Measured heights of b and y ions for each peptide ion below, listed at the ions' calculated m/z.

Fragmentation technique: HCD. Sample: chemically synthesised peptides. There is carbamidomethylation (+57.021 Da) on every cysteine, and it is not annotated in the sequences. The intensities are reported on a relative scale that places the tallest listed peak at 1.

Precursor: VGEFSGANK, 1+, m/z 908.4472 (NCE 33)
#1 m=476.246;h=1.00 "y5"
#2 m=389.214;h=0.92 "y4"
#3 m=261.156;h=0.61 "y2"
#4 m=286.140;h=0.60 "b3"
#5 m=623.315;h=0.59 "y6"
#6 m=332.193;h=0.39 "y3"
#7 m=809.379;h=0.29 "y8"
#8 m=648.299;h=0.20 "b7"
#9 m=752.357;h=0.17 "y7"
#10 m=157.097;h=0.17 "b2"
#11 m=433.208;h=0.13 "b4"
#12 m=147.113;h=0.12 "y1"
#13 m=577.262;h=0.09 "b6"
#14 m=762.342;h=0.08 "b8"
#15 m=520.240;h=0.06 "b5"

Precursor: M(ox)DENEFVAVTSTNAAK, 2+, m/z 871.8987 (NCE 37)
#1 m=263.070;h=1.00 "b2"
#2 m=692.357;h=0.89 "y7"
#3 m=862.463;h=0.81 "y9"
#4 m=392.112;h=0.62 "b3"
#5 m=591.310;h=0.43 "y6"
#6 m=961.531;h=0.41 "y10"
#7 m=403.230;h=0.41 "y4"
#8 m=504.278;h=0.38 "y5"
#9 m=791.426;h=0.37 "y8"
#10 m=289.187;h=0.36 "y3"
#11 m=635.198;h=0.35 "b5"
#12 m=1108.600;h=0.28 "y11"
#13 m=218.150;h=0.25 "y2"
#14 m=147.113;h=0.16 "y1"
#15 m=506.155;h=0.16 "b4"
#16 m=782.266;h=0.08 "b6"
#17 m=1351.685;h=0.04 "y13"

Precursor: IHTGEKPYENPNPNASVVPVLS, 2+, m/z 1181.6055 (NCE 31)
#1 m=415.255;h=1.00 "y4"
#2 m=251.150;h=0.41 "b2"
#3 m=219.134;h=0.27 "y2"
#4 m=514.324;h=0.22 "y5"
#5 m=1169.559;h=0.21 "b10"
#6 m=666.357;h=0.21 "b6"
#7 m=875.413;h=0.20 "b16(2+)"
#8 m=1380.654;h=0.18 "b12"
#9 m=831.897;h=0.14 "b15(2+)"
#10 m=974.482;h=0.14 "b18(2+)"
#11 m=538.262;h=0.13 "b5"
#12 m=352.198;h=0.10 "b3"
#13 m=1125.063;h=0.08 "y21(2+)"
#14 m=1947.956;h=0.08 "b18"
#15 m=110.071;h=0.04 "immonium H"

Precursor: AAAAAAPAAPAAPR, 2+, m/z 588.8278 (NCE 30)
#1 m=750.426;h=1.00 "y8"
#2 m=356.193;h=0.48 "b5"
#3 m=285.156;h=0.30 "b4"
#4 m=214.119;h=0.25 "b3"
#5 m=821.463;h=0.21 "y9"
#6 m=427.230;h=0.14 "b6"
#7 m=892.500;h=0.14 "y10"
#8 m=511.299;h=0.11 "y5"
#9 m=375.716;h=0.11 "y8(2+)"
#10 m=143.081;h=0.07 "b2"
#11 m=653.373;h=0.04 "y7"
#12 m=272.172;h=0.03 "y2"
#13 m=963.537;h=0.03 "y11"
#14 m=582.336;h=0.03 "y6"
#15 m=411.235;h=0.02 "y9(2+)"
#16 m=595.320;h=0.01 "b8"
#17 m=175.119;h=0.01 "y1"
#18 m=343.209;h=0.01 "y3"

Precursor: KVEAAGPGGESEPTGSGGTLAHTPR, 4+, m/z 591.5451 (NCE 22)
#1 m=626.326;h=1.00 "y13(2+)"
#2 m=417.886;h=0.54 "y13(3+)"
#3 m=556.765;h=0.16 "b12(2+)"
#4 m=734.363;h=0.10 "y15(2+)"
#5 m=1112.522;h=0.07 "b12"
#6 m=499.287;h=0.07 "b5"
#7 m=448.727;h=0.06 "b10(2+)"
#8 m=896.447;h=0.06 "b10"
#9 m=556.309;h=0.06 "b6"
#10 m=527.275;h=0.06 "y11(2+)"
#11 m=577.799;h=0.06 "y12(2+)"
#12 m=492.243;h=0.05 "b11(2+)"
#13 m=690.847;h=0.05 "y14(2+)"
#14 m=603.290;h=0.04 "y19(3+)"
#15 m=622.298;h=0.04 "y20(3+)"
#16 m=357.213;h=0.03 "b3"
#17 m=767.405;h=0.03 "b9"
#18 m=710.383;h=0.02 "b8"
#19 m=384.206;h=0.02 "b9(2+)"
#20 m=428.250;h=0.02 "b4"
#21 m=983.479;h=0.02 "b11"
#22 m=455.249;h=0.02 "y9(2+)"
#23 m=489.911;h=0.02 "y15(3+)"
#24 m=355.695;h=0.01 "b8(2+)"
#25 m=855.906;h=0.01 "y18(2+)"
#26 m=605.291;h=0.01 "b13(2+)"
#27 m=460.900;h=0.01 "y14(3+)"
#28 m=498.765;h=0.01 "y10(2+)"
#29 m=798.884;h=0.01 "y16(2+)"
#30 m=827.395;h=0.01 "y17(2+)"
#31 m=645.977;h=0.01 "y21(3+)"
#32 m=581.315;h=0.01 "y5"
#33 m=510.278;h=0.01 "y4"
#34 m=373.219;h=0.01 "y3"
#35 m=327.184;h=0.01 "b7(2+)"
#36 m=272.172;h=0.01 "y2"
#37 m=669.656;h=0.01 "y22(3+)"
#38 m=228.171;h=0.01 "b2"
#39 m=385.535;h=0.01 "y12(3+)"
#40 m=653.362;h=0.01 "b7"
#41 m=664.320;h=0.01 "b22(3+)"
#42 m=532.925;h=0.01 "y16(3+)"
#43 m=551.932;h=0.01 "y17(3+)"
#44 m=655.815;h=0.01 "b14(2+)"
#45 m=684.326;h=0.01 "b15(2+)"
#46 m=909.490;h=0.01 "y9"
#47 m=426.738;h=0.01 "y8(2+)"
#48 m=398.227;h=0.01 "y7(2+)"
#49 m=175.119;h=0.01 "y1"

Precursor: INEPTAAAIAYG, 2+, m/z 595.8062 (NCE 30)
#1 m=239.103;h=1.00 "y2"
#2 m=768.389;h=0.81 "b8"
#3 m=952.510;h=0.22 "b10"
#4 m=310.140;h=0.18 "y3"
#5 m=228.134;h=0.17 "b2"
#6 m=881.473;h=0.12 "b9"
#7 m=697.352;h=0.12 "b7"
#8 m=357.177;h=0.11 "b3"
#9 m=626.314;h=0.09 "b6"

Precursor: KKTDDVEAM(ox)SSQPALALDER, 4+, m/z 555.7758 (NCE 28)
#1 m=668.806;h=1.00 "b12(2+)"
#2 m=603.310;h=0.71 "y5"
#3 m=716.394;h=0.67 "y6"
#4 m=532.273;h=0.36 "y4"
#5 m=304.162;h=0.35 "y2"
#6 m=752.851;h=0.31 "b14(2+)"
#7 m=884.484;h=0.26 "y8"
#8 m=442.745;h=0.23 "y8(2+)"
#9 m=419.188;h=0.21 "y3"
#10 m=561.261;h=0.12 "b10(2+)"
#11 m=604.777;h=0.12 "b11(2+)"
#12 m=517.745;h=0.10 "b9(2+)"
#13 m=129.102;h=0.09 "b2(2+)"
#14 m=787.431;h=0.08 "y7"
#15 m=175.119;h=0.08 "y1"
#16 m=809.393;h=0.06 "b15(2+)"
#17 m=358.701;h=0.05 "y6(2+)"
#18 m=550.291;h=0.05 "y10(2+)"
#19 m=266.640;h=0.05 "y4(2+)"
#20 m=444.227;h=0.05 "b8(2+)"
#21 m=588.299;h=0.05 "b5"
#22 m=687.367;h=0.04 "b6"
#23 m=446.206;h=0.04 "b12(3+)"
#24 m=478.557;h=0.04 "b13(3+)"
#25 m=408.709;h=0.04 "b7(2+)"
#26 m=816.410;h=0.04 "b7"
#27 m=844.912;h=0.04 "b16(2+)"
#28 m=502.236;h=0.03 "b14(3+)"
#29 m=302.158;h=0.03 "y5(2+)"
#30 m=403.520;h=0.03 "b11(3+)"
#31 m=887.447;h=0.03 "b8"
#32 m=344.187;h=0.02 "b6(2+)"
#33 m=345.499;h=0.02 "b9(3+)"
#34 m=374.510;h=0.02 "b10(3+)"
#35 m=1034.482;h=0.02 "b9"
#36 m=1208.546;h=0.01 "b11"
#37 m=473.272;h=0.01 "b4"
#38 m=294.653;h=0.01 "b5(2+)"

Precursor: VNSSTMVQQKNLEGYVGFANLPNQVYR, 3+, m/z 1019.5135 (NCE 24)
#1 m=776.405;h=1.00 "y6"
#2 m=1278.659;h=0.51 "y11"
#3 m=1003.532;h=0.39 "y8"
#4 m=1074.569;h=0.25 "y9"
#5 m=840.406;h=0.18 "b15(2+)"
#6 m=1141.068;h=0.16 "b21(2+)"
#7 m=889.489;h=0.15 "y7"
#8 m=338.182;h=0.13 "y2"
#9 m=175.119;h=0.12 "y1"
#10 m=1221.637;h=0.12 "y10"
#11 m=991.986;h=0.11 "b18(2+)"
#12 m=1377.727;h=0.11 "y12"
#13 m=758.875;h=0.10 "b14(2+)"
#14 m=719.339;h=0.08 "b7"
#15 m=301.151;h=0.07 "b3"
#16 m=977.495;h=0.06 "y17(2+)"
#17 m=918.451;h=0.05 "b17(2+)"
#18 m=975.456;h=0.05 "b9"
#19 m=730.364;h=0.05 "b13(2+)"
#20 m=689.367;h=0.04 "y12(2+)"
#21 m=679.352;h=0.04 "y5"
#22 m=437.251;h=0.04 "y3"
#23 m=489.230;h=0.04 "b5"